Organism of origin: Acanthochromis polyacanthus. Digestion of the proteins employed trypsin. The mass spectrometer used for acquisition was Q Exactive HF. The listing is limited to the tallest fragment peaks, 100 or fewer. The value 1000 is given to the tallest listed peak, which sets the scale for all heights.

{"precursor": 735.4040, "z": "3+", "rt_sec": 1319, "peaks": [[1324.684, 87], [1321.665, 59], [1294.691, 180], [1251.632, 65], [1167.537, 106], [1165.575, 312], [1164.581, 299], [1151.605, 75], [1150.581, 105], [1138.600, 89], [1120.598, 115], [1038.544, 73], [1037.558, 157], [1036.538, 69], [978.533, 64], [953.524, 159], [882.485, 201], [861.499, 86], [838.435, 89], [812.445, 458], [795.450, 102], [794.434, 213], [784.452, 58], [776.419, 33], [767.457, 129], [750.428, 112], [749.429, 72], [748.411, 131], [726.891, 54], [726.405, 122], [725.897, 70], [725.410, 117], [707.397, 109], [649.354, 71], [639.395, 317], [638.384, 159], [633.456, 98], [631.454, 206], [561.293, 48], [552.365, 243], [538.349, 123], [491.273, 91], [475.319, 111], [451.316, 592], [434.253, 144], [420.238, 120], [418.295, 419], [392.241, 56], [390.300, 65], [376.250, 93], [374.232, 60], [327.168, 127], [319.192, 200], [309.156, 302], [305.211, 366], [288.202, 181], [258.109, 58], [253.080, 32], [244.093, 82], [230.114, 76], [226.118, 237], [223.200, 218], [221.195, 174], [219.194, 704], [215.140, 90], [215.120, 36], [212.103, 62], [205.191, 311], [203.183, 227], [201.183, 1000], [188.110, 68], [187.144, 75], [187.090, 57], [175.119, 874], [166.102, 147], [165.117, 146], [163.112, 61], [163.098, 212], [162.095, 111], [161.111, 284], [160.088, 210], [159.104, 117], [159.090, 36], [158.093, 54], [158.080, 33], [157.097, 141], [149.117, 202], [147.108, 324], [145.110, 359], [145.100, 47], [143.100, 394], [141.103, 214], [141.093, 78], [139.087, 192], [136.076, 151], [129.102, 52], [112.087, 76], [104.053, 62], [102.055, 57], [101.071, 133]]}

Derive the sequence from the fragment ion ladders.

Precursor m/z 735.4040, charge 3+, neutral mass 2203.190 Da.

y-ion ladder, read starting at the C-terminus, from H2O plus a proton (19.018):
y1 451.316: +432.298 = K(+304.21)
y2 552.365: +101.049 = T
y3 639.395: +87.030 = S
y4 767.457: +128.062 = Q
y5 882.485: +115.028 = D
y6 953.524: +71.039 = A
From the last y ion to the whole peptide (MH+): 1250.67 = an open gap

b ions: N-terminus first, starting mass one proton (1.007):
b1 418.295: +417.288 = L/I with the terminal +304.21
b2 475.319: +57.024 = G
b3 638.384: +163.065 = Y
b4 725.410: +87.026 = S
b5 812.445: +87.035 = S
b7 1037.558: +225.113 = perhaps P + Q (order unknown)
b8 1138.600: +101.042 = T

b 1138.600 plus y 953.524 differs from the neutral mass plus two protons by 113.08 = L/I

These singly charged ions give only part of the sequence: [+304.2054]-LGYSS{225.113}TLADQSTK[+304.2054]. I and L are not distinguished.

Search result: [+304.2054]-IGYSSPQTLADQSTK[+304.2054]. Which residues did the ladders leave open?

225.113 Da is PQ, whose residues add up to 225.111.
Calculated mass 2203.195 Da; observed 2203.190 Da.

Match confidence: high, 99%
Annotated peaks: 451.32 [y1], 812.45 [b5], 418.30 [b1], 305.21 [tag ion], 639.40 [y3], 309.16 [int. PQT-H2O], 552.37 [y2], 794.43 [b5-H2O], 882.49 [y5], 638.38 [b3], 953.52 [y6], 1037.56 [b7], 136.08 [Y immonium], 101.07 [Q immonium], 767.46 [y4], 327.17 [int. PQT], 725.41 [b4], 1120.60 [b8-H2O], 750.43 [y4-NH3], 475.32 [b2], 707.40 [b4-H2O], 1138.60 [b8], 390.30 [a1], 784.45 [a5]